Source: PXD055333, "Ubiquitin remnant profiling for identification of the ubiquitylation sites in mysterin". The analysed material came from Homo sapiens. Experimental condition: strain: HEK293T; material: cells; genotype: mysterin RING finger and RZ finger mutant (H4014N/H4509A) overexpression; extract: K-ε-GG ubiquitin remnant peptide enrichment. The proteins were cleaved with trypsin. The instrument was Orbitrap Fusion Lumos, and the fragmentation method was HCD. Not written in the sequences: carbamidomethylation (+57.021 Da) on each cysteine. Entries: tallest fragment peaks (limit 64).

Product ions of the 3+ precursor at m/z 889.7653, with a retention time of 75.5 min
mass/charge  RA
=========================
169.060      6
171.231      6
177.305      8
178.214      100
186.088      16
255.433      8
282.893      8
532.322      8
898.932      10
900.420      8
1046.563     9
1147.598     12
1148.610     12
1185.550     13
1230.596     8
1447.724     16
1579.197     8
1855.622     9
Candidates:
#1 GQIEEAGWSYVGGWTGQGGSK(+114.04)LGTK 55%
Marked peaks: 1046.563 (y10), 1147.598 (y11), 1447.724 (y14), 186.088 (b2), 169.060 (b2-NH3), 1148.610 (y11 isotope)